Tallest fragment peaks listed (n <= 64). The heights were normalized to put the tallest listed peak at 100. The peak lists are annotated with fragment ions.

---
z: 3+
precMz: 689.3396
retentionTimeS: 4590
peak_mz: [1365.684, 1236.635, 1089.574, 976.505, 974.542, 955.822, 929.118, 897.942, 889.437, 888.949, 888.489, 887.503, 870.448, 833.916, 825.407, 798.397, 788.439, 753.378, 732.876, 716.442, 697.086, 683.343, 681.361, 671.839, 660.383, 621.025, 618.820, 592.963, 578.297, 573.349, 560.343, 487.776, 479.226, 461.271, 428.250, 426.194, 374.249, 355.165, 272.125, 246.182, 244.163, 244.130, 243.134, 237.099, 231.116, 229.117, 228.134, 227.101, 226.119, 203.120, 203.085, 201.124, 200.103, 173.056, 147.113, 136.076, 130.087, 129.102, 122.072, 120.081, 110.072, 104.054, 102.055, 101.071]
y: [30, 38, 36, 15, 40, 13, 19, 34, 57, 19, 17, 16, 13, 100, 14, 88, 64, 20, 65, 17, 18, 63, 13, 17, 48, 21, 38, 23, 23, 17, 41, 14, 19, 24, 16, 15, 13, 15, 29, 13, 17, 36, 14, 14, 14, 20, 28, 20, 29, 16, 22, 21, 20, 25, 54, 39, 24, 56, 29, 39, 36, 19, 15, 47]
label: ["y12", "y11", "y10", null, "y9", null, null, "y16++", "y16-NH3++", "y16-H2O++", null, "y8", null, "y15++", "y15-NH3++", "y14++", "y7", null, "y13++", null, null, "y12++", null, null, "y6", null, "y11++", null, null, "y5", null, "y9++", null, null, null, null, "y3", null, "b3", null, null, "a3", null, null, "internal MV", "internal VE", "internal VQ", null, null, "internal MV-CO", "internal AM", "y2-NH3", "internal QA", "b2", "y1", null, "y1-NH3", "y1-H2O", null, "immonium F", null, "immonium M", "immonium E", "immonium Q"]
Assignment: N[Deamidated]GVQAMVEFDSVQSAQRAK
Reliability: high, 98%
Elemental formula: C86H140N26O31S; Calculated monoisotopic mass: 2064.9899 Da; Precursor mass error: +3.4 ppm; Intensity explained: 69%; Bonds covered: 15 of 18; Protein match: Heterogeneous nuclear ribonucleoprotein L (Hnrnpl, Q8R081); Residues: 227-245; Protein's organism: Mus musculus; Residues the ladder does not order: N1-G2, A15-Q16, R17-A18

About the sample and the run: Source species: Mus musculus. Sample conditions: strain: C57BL/10J; extract: SDS lysate, MED FASP LysC and trypsin digest. Peptides were produced with trypsin as the protease. Mass spectrometer: Q Exactive HF. Fragmentation method: HCD.